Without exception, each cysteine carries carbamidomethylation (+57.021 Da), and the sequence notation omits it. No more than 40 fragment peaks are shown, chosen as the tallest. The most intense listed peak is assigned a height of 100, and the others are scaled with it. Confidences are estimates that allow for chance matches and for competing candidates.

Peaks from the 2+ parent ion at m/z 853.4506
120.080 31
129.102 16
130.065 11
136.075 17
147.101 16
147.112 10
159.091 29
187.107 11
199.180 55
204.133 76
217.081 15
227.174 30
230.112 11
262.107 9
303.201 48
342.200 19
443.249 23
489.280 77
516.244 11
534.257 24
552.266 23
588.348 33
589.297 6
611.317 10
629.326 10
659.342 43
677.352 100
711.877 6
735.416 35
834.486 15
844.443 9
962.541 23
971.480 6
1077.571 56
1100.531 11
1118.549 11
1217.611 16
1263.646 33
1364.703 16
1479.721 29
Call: LLDTWDQVFVWVGK
How sure: very strong, 99%
Mods: none; Molecular formula: C83H120N18O21; Share of listed intensity explained: 74%; Bonds covered: 12 of 13; Protein match: Gelsolin (GSN, P06396); Position in protein: 700-713; Organism: Homo sapiens
Explained peaks:
y(1): 147.112
y(2): 204.133
y(3): 303.201
y(4): 489.280
y(5): 588.348
y(6): 735.416
y(7): 834.486
y(8): 962.541
y(9): 1077.571
y(10): 1263.646
y(11): 1364.703
y(12): 1479.721
b(2): 227.174
b(3): 342.200
b(4): 443.249
b(5): 629.326
b(8): 971.480
b(9): 1118.549
b(10): 1217.611
y(1)-H2O: 129.102
y(2)-NH3: 187.107
b(5)-H2O: 611.317
b(9)-H2O: 1100.531
a(2): 199.180
precursor-H2O^2+: 844.443
internal-DT: 217.081
internal-LDTW: 516.244
immonium F: 120.080
immonium W: 159.091

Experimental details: The sample was prepared from Homo sapiens. Peptide fragmentation: HCD.